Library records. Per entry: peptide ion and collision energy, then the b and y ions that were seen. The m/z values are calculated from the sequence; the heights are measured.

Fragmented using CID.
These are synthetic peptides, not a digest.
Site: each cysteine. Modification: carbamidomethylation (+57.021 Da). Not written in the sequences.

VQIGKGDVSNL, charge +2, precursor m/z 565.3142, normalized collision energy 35
902.494,100 [y9]  789.410,46 [y8]  499.767,38 [b10++]  228.134,36 [b2]
547.272,33 [y5]  797.452,27 [b8]  884.484,18 [b9]  341.218,14 [b3]
515.780,13 [y10++]  526.335,12 [b5]  432.245,11 [y4]  333.177,10 [y3]
583.356,8 [b6]  698.383,6 [b7]  246.145,4 [y2]  442.745,4 [b9++]
451.751,4 [y9++]  604.294,4 [y6]  732.389,4 [y7]  398.240,2 [b4]
399.229,2 [b8++]  998.527,2 [b10]

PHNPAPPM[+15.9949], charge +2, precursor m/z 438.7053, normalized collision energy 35
360.159,100 [y3]  517.252,79 [b5]  263.106,11 [y2]  235.119,9 [b2]
614.305,9 [b6]  349.162,7 [b3]  528.249,6 [y5]  166.053,5 [y1]
356.182,4 [b7++]  307.656,3 [b6++]  642.292,3 [y6]  711.357,3 [b7]
390.179,2 [y7++]  431.196,1 [y4]

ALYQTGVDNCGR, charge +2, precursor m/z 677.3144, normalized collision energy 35
585.254,100 [y10++]  621.241,87 [y5]  777.331,78 [y7]  878.378,63 [y8]
577.298,37 [b5]  733.388,24 [b7]  720.309,22 [y6]  1006.437,19 [y9]
506.214,16 [y4]  476.250,13 [b4]  503.722,13 [y9++]  392.171,11 [y3]
634.320,9 [b6]  348.192,8 [b3]  848.415,7 [b8]  641.796,6 [y11++]
1169.500,6 [y10]  962.458,4 [b9]  1122.488,4 [b10]  232.140,2 [y2]
1179.510,2 [b11]

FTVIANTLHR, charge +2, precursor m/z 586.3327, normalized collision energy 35
711.390,100 [y6]  824.474,70 [y7]  462.275,63 [y8++]  640.353,46 [y5]
923.542,28 [y8]  997.547,17 [b9]  312.178,15 [y2]  412.741,15 [y7++]
512.799,15 [y9++]  526.310,15 [y4]  348.192,11 [b3]  425.262,11 [y3]
249.123,9 [b2]  461.276,9 [b4]  175.119,4 [y1]  356.198,4 [y6++]
532.313,4 [b5]  747.404,4 [b7]